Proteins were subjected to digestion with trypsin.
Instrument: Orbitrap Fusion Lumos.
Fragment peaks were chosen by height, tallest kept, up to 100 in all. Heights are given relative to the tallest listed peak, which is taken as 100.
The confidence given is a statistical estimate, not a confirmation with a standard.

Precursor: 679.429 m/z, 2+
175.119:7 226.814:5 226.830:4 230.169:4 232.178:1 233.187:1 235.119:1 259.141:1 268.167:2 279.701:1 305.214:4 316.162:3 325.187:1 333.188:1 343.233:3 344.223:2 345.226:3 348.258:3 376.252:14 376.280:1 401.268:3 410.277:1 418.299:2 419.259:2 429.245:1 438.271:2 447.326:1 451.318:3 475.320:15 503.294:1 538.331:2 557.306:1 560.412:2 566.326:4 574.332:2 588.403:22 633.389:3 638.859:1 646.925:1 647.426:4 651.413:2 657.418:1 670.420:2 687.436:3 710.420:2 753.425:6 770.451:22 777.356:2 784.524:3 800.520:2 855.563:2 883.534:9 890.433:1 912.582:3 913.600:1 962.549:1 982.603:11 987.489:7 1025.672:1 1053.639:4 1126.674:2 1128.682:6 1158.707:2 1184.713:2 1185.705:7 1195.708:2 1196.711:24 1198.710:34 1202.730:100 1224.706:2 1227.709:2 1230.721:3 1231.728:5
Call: [TMTpro]-AVIPVAGLGTR (99%)
PTMs: a TMTpro tag on the N-terminus; Elemental formula: C55[13C]7H109N15[15N]2O16; Theoretical neutral mass: 1356.8414 Da; Bonds covered: 8 of 10; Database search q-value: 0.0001; Residues whose order the peaks leave open: P4-V5, G9-T10
Peak labels:
- y1, 175.119
- y3, 333.188
- y5, 503.294
- y6, 574.332
- y8, 770.451
- y9, 883.534
- y10, 982.603
- b1, 376.252
- b2, 475.320
- b3, 588.403
- b5, 784.524
- b6, 855.563
- b7, 912.582
- b8, 1025.672
- y2-NH3, 259.141
- y3-NH3, 316.162
- y4-NH3, 429.245
- y6-NH3, 557.306
- y8-NH3, 753.425
- a1, 348.258
- a2, 447.326
- a3, 560.412
- prec-H2O^2, 670.420
- internal PVA, 268.167
- internal PVAG, 325.187
- internal PVAGL, 438.271
- intact tag, 305.214